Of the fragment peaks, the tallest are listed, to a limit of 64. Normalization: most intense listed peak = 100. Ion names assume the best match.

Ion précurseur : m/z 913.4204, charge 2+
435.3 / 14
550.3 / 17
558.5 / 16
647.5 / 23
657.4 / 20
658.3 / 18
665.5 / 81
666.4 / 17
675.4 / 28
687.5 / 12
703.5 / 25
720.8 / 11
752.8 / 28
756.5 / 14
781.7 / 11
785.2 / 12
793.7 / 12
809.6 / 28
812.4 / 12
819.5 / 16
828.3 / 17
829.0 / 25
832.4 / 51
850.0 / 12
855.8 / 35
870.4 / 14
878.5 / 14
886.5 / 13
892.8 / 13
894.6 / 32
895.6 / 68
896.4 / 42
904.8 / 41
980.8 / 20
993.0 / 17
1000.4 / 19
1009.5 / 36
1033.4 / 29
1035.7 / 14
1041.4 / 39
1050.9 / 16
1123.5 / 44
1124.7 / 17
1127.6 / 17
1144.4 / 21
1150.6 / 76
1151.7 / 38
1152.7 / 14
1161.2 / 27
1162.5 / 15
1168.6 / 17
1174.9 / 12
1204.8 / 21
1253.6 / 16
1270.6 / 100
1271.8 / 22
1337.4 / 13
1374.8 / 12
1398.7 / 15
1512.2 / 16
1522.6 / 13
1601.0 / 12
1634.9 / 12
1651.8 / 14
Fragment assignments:
* 435.3 = y3
* 550.3 = y4
* 665.5 = y5
* 894.6 = y7
* 1009.5 = y8
* 1123.5 = y9
* 1270.6 = y10
* 1398.7 = y11
* 828.3 = y13++
* 703.5 = b6
* 1033.4 = b9
* 1651.8 = b14
* 1253.6 = y10-NH3
* 1144.4 = b10-NH3
* 675.4 = a6
* 904.8 = precursor-H2O++
* 666.4 = y5 isotope
* 1271.8 = y10 isotope
Ranking:
1. GLQEQFNDTQN[Deamidated]DFIR: probable
2. GLQEQFNDTQ[Deamidated]NDFIR: unlikely
Mods: deamidation on N11; Chemical formula: C78H116N22O29; Calculated monoisotopic mass: 1824.8279 Da; Precursor neutral mass: 1824.826 Da; Order not fixed by the main ion series: G1-L2, Q3-E4, F13-I14

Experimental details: Species in the dataset: Bathymodiolus thermophilus and Bathymodiolus azoricus. The proteins underwent trypsin digestion. Fragments were measured at unit resolution, so match them within 0.5 m/z.